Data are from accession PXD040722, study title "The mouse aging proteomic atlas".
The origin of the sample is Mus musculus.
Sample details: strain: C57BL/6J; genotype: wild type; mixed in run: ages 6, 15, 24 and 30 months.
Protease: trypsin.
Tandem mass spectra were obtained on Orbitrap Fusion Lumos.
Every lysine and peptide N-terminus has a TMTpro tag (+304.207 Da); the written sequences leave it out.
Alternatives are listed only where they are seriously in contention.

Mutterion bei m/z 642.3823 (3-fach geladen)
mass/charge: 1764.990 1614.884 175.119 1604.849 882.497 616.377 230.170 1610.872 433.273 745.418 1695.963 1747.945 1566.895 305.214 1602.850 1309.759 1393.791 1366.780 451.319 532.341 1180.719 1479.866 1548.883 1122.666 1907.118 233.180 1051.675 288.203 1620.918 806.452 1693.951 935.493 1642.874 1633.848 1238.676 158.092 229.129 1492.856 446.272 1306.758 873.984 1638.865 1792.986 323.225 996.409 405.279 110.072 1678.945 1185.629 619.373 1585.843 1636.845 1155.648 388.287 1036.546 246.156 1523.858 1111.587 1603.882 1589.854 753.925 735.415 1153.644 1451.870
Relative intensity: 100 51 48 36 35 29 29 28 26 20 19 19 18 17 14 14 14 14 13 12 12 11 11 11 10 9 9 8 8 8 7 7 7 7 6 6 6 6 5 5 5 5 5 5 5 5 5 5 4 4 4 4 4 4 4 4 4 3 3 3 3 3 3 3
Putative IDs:
1) QVSKEEGLSLAR (confidence 0.99)
Modifications: only the fixed ones | Monoisotopic mass: 1924.1239 Da | Precursor error: +0.6 ppm | Explained intensity: 37% | Precursor neutral mass: 1924.125 Da
Annotated peaks: 158.092: y1-NH3, 175.119: y1, 229.129: y2-NH3, 246.156: y2, 305.214: intact tag, 405.279: a1, 433.273: b1, 446.272: y4, 532.341: b2, 616.377: y6, 619.373: b3, 745.418: y7, 1051.675: b4, 1180.719: b5, 1306.758: y9, 1309.759: b6, 1366.780: b7, 1393.791: y10, 1451.870: a8, 1479.866: b8, 1492.856: y11, 1548.883: b9-H2O, 1566.895: b9